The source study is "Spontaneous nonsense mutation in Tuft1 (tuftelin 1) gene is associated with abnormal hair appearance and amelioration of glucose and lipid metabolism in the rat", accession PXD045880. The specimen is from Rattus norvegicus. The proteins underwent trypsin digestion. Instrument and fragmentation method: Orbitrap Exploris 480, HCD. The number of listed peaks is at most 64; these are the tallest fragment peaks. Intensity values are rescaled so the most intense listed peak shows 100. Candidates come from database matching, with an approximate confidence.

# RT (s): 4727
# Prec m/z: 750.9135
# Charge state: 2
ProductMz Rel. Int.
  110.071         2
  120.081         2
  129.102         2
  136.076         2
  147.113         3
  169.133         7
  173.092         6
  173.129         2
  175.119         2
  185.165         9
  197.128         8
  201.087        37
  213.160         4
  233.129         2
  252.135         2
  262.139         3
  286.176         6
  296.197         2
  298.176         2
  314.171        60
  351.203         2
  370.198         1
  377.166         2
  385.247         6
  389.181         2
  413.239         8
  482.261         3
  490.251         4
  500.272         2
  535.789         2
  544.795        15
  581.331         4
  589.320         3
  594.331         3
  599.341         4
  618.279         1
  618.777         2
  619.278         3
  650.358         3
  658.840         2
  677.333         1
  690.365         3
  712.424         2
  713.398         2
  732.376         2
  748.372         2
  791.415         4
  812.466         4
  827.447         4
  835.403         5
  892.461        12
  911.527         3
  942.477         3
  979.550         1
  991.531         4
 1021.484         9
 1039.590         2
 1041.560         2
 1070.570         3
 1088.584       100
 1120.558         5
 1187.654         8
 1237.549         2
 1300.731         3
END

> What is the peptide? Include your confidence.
{"AEIVPVTTTVLDDK": "99%"}

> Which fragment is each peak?
129.10: y1-H2O
147.11: y1
169.13: internal-VP-CO
173.09: a2
185.17: internal-IV-CO
197.13: internal-VP
201.09: b2
213.16: internal-IV
262.14: y2
286.18: a3
296.20: internal-VPV
298.18: internal-PVT
314.17: b3
377.17: y3
385.25: a4
413.24: b4
490.25: y4
500.27: internal-PVTTT
535.79: y10-H2O^2
544.80: y10^2
589.32: y5
594.33: y11^2
599.34: internal-PVTTTV
690.37: y6
791.42: y7
892.46: y8
991.53: y9
1070.57: y10-H2O
1088.58: y10
1187.65: y11
1300.73: y12

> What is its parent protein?
3-ketoacyl-CoA thiolase A, peroxisomal (Acaa1a, P21775), residues 231 to 244; number of other genes with the same peptide: 2.

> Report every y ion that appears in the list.
y1, y2, y3, y4, y5, y6, y7, y8, y9, y10, y11 and y12.